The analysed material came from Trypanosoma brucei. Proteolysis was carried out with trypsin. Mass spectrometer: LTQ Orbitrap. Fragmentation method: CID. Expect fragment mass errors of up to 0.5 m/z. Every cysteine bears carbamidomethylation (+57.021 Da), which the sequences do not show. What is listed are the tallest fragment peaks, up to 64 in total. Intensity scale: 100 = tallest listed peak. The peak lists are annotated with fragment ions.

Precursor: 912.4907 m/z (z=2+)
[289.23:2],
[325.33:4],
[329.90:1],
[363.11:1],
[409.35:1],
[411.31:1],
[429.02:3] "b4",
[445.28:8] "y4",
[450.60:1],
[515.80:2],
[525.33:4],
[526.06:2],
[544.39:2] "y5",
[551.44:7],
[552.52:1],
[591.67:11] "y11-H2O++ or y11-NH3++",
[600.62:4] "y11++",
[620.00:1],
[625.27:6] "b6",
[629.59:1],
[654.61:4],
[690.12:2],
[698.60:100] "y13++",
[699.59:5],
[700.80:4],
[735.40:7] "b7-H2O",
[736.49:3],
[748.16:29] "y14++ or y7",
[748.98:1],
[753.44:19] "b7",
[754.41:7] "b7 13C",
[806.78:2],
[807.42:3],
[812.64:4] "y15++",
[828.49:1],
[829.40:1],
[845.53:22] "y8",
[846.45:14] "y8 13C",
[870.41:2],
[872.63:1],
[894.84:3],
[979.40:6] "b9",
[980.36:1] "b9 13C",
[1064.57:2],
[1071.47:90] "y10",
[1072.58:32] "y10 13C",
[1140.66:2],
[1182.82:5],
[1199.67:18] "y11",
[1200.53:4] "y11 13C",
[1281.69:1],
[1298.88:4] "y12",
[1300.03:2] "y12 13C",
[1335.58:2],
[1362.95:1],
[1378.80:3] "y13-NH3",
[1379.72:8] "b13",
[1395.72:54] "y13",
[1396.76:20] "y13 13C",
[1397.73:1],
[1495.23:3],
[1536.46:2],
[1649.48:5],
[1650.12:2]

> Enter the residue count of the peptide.
17 amino acid residues.

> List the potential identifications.
SLEVPVQPEPGFVGVNR
Conf.: firm, 99%

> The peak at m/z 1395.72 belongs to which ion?
At m/z 1395.72: y13, corresponding to the last 13 residues (PVQPEPGFVGVNR), charge 1+.